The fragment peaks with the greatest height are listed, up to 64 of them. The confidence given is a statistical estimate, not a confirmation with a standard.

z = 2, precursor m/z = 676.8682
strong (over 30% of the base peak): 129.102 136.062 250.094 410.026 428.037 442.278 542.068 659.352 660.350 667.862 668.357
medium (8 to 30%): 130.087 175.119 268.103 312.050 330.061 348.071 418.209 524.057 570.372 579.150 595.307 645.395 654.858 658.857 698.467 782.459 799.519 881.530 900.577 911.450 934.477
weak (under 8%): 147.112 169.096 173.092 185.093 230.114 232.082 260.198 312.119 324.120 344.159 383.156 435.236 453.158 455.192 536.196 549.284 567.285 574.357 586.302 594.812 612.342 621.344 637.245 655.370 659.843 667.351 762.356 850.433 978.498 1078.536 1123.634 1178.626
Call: QTNQVHAGEKLK (0.99)
Modified residues: none; Calculated mass: 1351.7208 Da; Share of listed intensity explained: 27%; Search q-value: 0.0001; Protein: Exodeoxyribonuclease 7 large subunit (xseA, B2UMI1); Residues: 427-438; Organism: Akkermansia muciniphila; Neutral mass: 1351.722 Da
Fragment assignments: {"147.112": "y1", "260.198": "y2", "574.357": "y5", "645.395": "y6", "782.459": "y7", "881.530": "y8", "1123.634": "y10", "230.114": "b2", "344.159": "b3", "129.102": "y1-H2O", "130.087": "y1-NH3", "455.192": "b4-NH3", "762.356": "b7-NH3", "594.812": "b11-H2O++", "595.307": "b11-NH3++", "667.862": "prec-H2O++", "668.357": "prec-NH3++"}

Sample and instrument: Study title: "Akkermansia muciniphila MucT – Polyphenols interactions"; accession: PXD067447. The origin of the sample is Akkermansia muciniphila ATCC BAA-835. Sample details: strain: MucT (ATCC BAA-835); material: cells; medium: basal medium; treatment: vehicle control; time: 12 h. Proteins were cut into peptides with trypsin. Acquired on Orbitrap Exploris 480 with HCD.